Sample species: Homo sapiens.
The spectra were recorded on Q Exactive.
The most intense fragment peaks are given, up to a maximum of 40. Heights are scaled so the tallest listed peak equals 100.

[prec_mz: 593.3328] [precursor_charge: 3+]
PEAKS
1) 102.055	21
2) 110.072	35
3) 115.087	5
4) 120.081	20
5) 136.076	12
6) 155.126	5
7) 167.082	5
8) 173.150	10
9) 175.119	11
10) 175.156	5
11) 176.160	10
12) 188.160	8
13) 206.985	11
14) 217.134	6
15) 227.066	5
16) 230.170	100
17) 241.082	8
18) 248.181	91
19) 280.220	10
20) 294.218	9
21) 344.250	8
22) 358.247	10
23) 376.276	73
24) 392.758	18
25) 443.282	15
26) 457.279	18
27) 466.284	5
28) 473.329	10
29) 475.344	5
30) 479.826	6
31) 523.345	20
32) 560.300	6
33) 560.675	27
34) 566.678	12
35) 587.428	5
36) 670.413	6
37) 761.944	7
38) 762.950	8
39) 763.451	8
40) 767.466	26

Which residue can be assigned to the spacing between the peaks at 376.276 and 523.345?
Measured gap 147.069 versus residue mass 147.068: a match to phenylalanine (F).

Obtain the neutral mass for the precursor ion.
It comes to 1776.977 Da, via (m/z − 1.00728) × 3.

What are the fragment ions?
immonium E (102.055), immonium F (120.081), whole tag (230.170), b(1)²⁺ (294.218), b(2)²⁺ (358.247), y(1) (376.276), b(3)-H3PO4²⁺ (392.758), b(4)-H3PO4²⁺ (457.279), y(2) (523.345), p-H3PO4³⁺ (560.675), b(1) (587.428), y(3) (670.413), y(4) (767.466)

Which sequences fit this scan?
[TMT6plex]-K[TMT6plex]QS[Phospho]EPFFK[TMT6plex]
Confidence: high, 99%

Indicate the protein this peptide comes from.
Glucose-6-phosphate 1-dehydrogenase (G6PD, P11413), residues 82 to 89.

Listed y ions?
y1, y2, y3 and y4.